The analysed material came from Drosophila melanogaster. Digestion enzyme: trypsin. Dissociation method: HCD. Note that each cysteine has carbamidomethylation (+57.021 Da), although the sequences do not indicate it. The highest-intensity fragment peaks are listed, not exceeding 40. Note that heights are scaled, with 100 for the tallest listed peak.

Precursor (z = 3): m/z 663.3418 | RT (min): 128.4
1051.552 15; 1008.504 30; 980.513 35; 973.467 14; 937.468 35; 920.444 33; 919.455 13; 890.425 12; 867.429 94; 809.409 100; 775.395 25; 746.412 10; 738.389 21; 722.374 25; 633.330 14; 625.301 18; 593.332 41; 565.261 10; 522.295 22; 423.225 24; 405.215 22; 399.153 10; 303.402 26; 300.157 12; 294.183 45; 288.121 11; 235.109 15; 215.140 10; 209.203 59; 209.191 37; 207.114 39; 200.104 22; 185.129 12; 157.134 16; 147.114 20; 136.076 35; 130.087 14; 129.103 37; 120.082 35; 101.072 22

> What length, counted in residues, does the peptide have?
Its length is 17 residues.

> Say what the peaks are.
m/z 147.11: y1
m/z 294.18: y2
m/z 423.23: y3
m/z 522.30: y4
m/z 593.33: y5
m/z 722.37: y6
m/z 809.41: y7
m/z 937.47: y8
m/z 1008.50: y9
m/z 235.11: b2
m/z 625.30: b5
m/z 738.39: b6
m/z 867.43: b7
m/z 980.51: b8
m/z 1051.55: b9
m/z 129.10: y1-H2O
m/z 130.09: y1-NH3
m/z 405.22: y3-H2O
m/z 919.46: y8-H2O
m/z 920.44: y8-NH3
m/z 207.11: a2
m/z 157.13: internal IA-CO
m/z 185.13: internal IA
m/z 200.10: internal AQ
m/z 288.12: internal SEA
m/z 300.16: internal EAV
m/z 101.07: immonium Q
m/z 120.08: immonium F
m/z 136.08: immonium Y

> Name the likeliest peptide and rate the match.
AYDKFLEIAQSEAVEFK (confidence 99%)

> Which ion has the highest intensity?
Identity of m/z 809.409: y7 - the last 7 residues (SEAVEFK), charge 1+.

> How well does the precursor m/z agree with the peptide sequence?
Since the calculated m/z is 663.3386, the error works out to +4.9 ppm.

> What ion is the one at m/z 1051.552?
The peak at m/z 1051.552 comes from b9, that is, the first 9 residues (AYDKFLEIA), charge 1+.